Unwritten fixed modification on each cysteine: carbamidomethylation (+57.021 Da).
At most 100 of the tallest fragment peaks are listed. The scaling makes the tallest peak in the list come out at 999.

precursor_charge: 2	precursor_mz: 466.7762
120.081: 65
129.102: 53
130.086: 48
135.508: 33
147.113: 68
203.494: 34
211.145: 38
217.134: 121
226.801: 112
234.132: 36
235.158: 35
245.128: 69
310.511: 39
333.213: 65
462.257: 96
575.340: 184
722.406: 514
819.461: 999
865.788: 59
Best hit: IPFIESVK
Probability correct: 99%
Modifications: none | Formula: C45H73N9O12 | Calculated mass: 931.5379 Da | Explained intensity: 87% | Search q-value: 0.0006 | Order taken from the database: S6-V7
Fragment assignments:
120.08 → F immonium
129.10 → y(1)-H2O
130.09 → y(1)-NH3
147.11 → y(1)
211.15 → b(2)
217.13 → PF-CO internal
245.13 → PF internal
333.21 → y(3)
462.26 → y(4)
575.34 → y(5)
722.41 → y(6)
819.46 → y(7)

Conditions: In terms of species, the sample is from Salmonella enterica subsp. enterica serovar Typhimurium str. SL1344. Sample conditions: strain: SL1344; material: membrane protein pull-down; genotype: deletion of PBP3SAL; medium: LB pH 4.6; time: mid-exponential phase; extract: NP-40 solubilised membrane proteins. Cleaved with trypsin. Analysis was carried out on Orbitrap Exploris 240.